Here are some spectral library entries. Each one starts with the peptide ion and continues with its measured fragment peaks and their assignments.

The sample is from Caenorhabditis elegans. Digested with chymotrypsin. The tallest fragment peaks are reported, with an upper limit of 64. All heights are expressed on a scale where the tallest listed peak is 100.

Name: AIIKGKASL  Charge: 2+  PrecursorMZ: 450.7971
```text
(157.134 100) [a2]
(603.384 77) [y6]
(129.102 61)
(475.289 45) [y5]
(185.129 41) [b2]
(716.467 41) [y7]
(585.373 20) [y6-H2O]
(337.188 18)
(480.330 15)
(242.187 14) [internal IK]
(314.219 14) [internal KGK]
(385.255 12) [internal KGKA]
(528.254 12)
(219.134 12) [y2]
(367.246 11)
(418.266 10) [y4]
(853.600 10)
(472.289 10)
(498.341 10)
(110.071 10)
(257.161 10) [internal GKA]
(673.368 10)
(239.151 9)
(787.504 9)
(132.102 9) [y1]
(201.124 9) [y2-H2O]
(320.136 8)
(159.092 8)
(490.299 8)
(448.220 7)
(344.194 7) [internal GKAS]
(698.458 7) [y7-H2O]
(199.181 7)
(586.357 6) [y6-NH3]
(226.155 6)
(576.315 6)
(457.277 6) [y5-H2O]
(487.288 5)
(510.315 5)
(829.551 5) [y8]
(469.278 4)
(173.129 4)
(155.118 4)
(175.119 4)
(413.251 4)
(269.161 4)
(183.113 4)
(362.204 4)
(159.077 4) [internal AS]
(292.141 4)
(373.256 4)
(120.081 4)
(567.363 4)
(136.076 3)
(557.378 3)
(188.071 3)
(454.278 3)
(354.251 3)
(315.167 3)
(641.338 3)
(611.424 3) [b6]
(664.452 3) [b7-H2O]
(433.220 3)
(166.087 3)
```
Assignment confidence: 99%

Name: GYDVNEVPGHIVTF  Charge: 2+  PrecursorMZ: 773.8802
```text
(405.225 100) [internal PGHI]
(336.119 97) [b3]
(292.141 87) [internal PGH]
(504.293 80) [internal PGHIV]
(193.097 76) [a2]
(770.420 65) [y7]
(221.092 56) [b2]
(377.230 37)
(476.298 32)
(605.340 30) [internal PGHIVT]
(136.076 29) [imm Y]
(244.093 27)
(187.108 25)
(267.134 23) [y2]
(587.331 21)
(343.161 20) [internal VNE]
(1247.639 18)
(932.497 17)
(166.086 16) [y1]
(869.487 15) [y8]
(251.150 15)
(264.146 14)
(747.378 14)
(279.098 14)
(435.188 13) [b4]
(1096.538 13)
(752.407 12) [y7-H2O]
(532.204 12) [b5-NH3]
(634.294 11)
(846.447 11)
(171.113 11)
(391.209 11) [internal VPGH]
(661.248 10) [b6-NH3]
(458.189 10) [internal DVNE]
(308.172 10) [internal GHI]
(804.437 10)
(329.146 9) [internal DVN]
(1112.574 9) [y10]
(407.193 8) [a4]
(603.362 8)
(201.123 8)
(504.210 8)
(226.082 7)
(678.271 7) [b6]
(332.208 7)
(745.435 7)
(272.176 7)
(1306.679 7)
(502.241 7)
(1068.476 7) [b10]
(223.156 7)
(1132.608 6)
(350.219 6) [internal HIV]
(1181.560 6) [b11]
(336.167 6)
(616.346 6) [y5]
(389.183 6)
(214.119 6)
(242.150 6)
(247.144 6)
(141.102 6)
(617.264 6)
(719.380 6)
(326.135 5)
```
Assignment confidence: 99%

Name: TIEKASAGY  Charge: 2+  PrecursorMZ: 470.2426
```text
(187.144 100) [a2]
(182.081 26) [y1]
(136.076 21) [imm Y]
(725.346 17) [y7]
(129.102 15)
(239.103 14) [y2]
(240.134 13) [internal EK-H2O]
(188.071 13)
(165.055 13)
(215.139 11) [b2]
(329.182 11) [internal EKA]
(193.097 10)
(596.304 7) [y6]
(159.087 6)
(311.172 6) [internal EKA-H2O]
(258.145 6) [internal EK]
(101.071 5)
(205.097 5)
(707.336 5) [y7-H2O]
(452.343 5)
(487.252 5)
(315.167 5)
(110.071 4)
(398.204 4)
(544.273 4)
(386.204 4)
(415.230 4)
(368.193 4)
(526.263 4)
(212.103 3) [internal ASA-H2O]
(293.161 3)
(358.209 3) [internal KASA]
(142.123 3)
(287.136 3) [internal ASAG]
(297.156 3)
(451.231 3)
(310.140 3) [y3]
(169.134 3)
(525.303 2) [b5-H2O]
(687.362 2)
(222.124 2)
(468.210 2) [y5]
(228.135 2)
(758.402 2) [b8]
(459.257 2)
(441.246 2)
(155.118 2)
(380.194 2)
(508.252 2)
(562.283 2)
(783.397 2)
(397.172 2) [y4]
(230.114 1) [internal ASA]
(575.293 1)
(199.054 1)
(543.314 1) [b5]
(578.299 1) [y6-H2O]
(838.430 1) [y8]
(243.134 1) [internal IE]
(689.325 1)
(704.391 1)
(141.102 1)
(370.209 1)
(216.098 1) [internal SAG]
```
Assignment confidence: 99%